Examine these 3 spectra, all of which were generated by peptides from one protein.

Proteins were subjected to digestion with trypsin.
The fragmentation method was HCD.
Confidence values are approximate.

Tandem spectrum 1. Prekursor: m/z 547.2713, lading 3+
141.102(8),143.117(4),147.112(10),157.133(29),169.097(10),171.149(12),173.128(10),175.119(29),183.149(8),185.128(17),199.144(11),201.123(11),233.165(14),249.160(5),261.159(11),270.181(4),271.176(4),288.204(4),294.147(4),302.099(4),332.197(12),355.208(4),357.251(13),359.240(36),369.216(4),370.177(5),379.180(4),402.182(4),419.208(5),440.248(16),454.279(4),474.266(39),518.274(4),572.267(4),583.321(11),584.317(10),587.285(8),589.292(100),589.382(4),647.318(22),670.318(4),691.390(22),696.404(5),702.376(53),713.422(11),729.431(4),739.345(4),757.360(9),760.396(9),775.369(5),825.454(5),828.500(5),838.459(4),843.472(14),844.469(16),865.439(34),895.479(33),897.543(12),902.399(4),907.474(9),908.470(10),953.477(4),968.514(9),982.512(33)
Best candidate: APISAM[Oxidation]TSYIDDALR - 0.99
Assigned peaks:
- 141.10: a2
- 157.13: int. AL-CO
- 169.10: b2
- 173.13: int. IS-CO
- 175.12: y1
- 185.13: int. AL
- 201.12: int. IS
- 271.18: y2-NH3
- 288.20: y2
- 302.10: int. DDA
- 359.24: y3
- 369.22: b4
- 440.25: b5
- 474.27: y4
- 572.27: y5-NH3
- 587.29: b6
- 589.29: y5
- 670.32: b7-H2O
- 702.38: y6
- 757.36: b8-H2O
- 775.37: b8
- 865.44: y7

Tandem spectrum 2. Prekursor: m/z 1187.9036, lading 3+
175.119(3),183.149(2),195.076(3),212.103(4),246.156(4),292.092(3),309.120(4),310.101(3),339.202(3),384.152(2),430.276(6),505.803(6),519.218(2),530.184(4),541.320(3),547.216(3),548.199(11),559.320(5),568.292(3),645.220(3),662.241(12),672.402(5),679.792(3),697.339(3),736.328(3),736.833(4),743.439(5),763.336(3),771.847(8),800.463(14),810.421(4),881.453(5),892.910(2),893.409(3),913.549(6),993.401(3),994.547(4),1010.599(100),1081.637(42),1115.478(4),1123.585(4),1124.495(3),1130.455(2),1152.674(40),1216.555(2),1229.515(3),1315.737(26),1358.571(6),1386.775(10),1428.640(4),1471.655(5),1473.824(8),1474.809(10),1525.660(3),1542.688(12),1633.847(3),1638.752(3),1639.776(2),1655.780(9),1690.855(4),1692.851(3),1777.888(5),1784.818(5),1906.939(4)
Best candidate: NPDGYDPAYHVELAIESGC[Carbamidomethyl]SAYAAPLGAIEAIAR - 0.99
Assigned peaks:
- 175.12: y1
- 195.08: b2-NH3
- 212.10: b2
- 246.16: y2
- 309.12: b3-H2O
- 310.10: b3-NH3
- 339.20: int. APLG
- 384.15: b4
- 430.28: y4
- 505.80: y10(2+)
- 519.22: a5
- 530.18: b5-NH3
- 541.32: y11(2+)
- 547.22: b5
- 548.20: int. PDGYD
- 559.32: y5
- 568.29: int. PAYHV
- 645.22: b6-NH3
- 662.24: b6
- 672.40: y6
- 679.79: b12(2+)
- 736.33: b13(2+)
- 736.83: b13(2+)+i
- 743.44: y7
- 763.34: b14-NH3(2+)
- 771.85: b14(2+)
- 800.46: y8
- 892.91: b16(2+)
- 893.41: b16(2+)+i
- 913.55: y9
- 993.40: b9
- 1010.60: y10
- 1081.64: y11
- 1115.48: b21-NH3(2+)
- 1130.46: b10
- 1152.67: y12
- 1229.52: b11
- 1315.74: y13
- 1358.57: b12
- 1386.78: y14
- 1471.66: b13
- 1525.66: b14-NH3
- 1542.69: b14
- 1633.85: y16
- 1638.75: b15-NH3
- 1655.78: b15
- 1690.86: y17
- 1777.89: y18
- 1784.82: b16
- 1906.94: y19

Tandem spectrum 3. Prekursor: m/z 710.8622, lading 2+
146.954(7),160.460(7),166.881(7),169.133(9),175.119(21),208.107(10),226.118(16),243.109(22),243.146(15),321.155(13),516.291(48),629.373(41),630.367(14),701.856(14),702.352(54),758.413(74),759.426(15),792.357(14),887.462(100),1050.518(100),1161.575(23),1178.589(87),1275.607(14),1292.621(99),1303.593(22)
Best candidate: KNQYEEIAQAAR - 0.99
Assigned peaks:
- 175.12: y1
- 226.12: b2-NH3
- 243.11: int. NQ
- 243.15: b2
- 516.29: y5
- 629.37: y6
- 701.86: prec-H2O(2+)
- 702.35: prec-NH3(2+)
- 758.41: y7
- 792.36: b6
- 887.46: y8
- 1050.52: y9
- 1161.58: y10-NH3
- 1178.59: y10
- 1275.61: y11-NH3
- 1292.62: y11

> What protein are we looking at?
fructose-bisphosphate aldolase (B9G79_07520, A0A1Z3N7L0, Bdellovibrio bacteriovorus).

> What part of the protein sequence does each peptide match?
NPDGYDPAYHVELAIESGCSAYAAPLGAIEAIAR (58-91), APISAMTSYIDDALR (114-128), KNQYEEIAQAAR (146-157).

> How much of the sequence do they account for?
Coverage 20% (61/307 residues).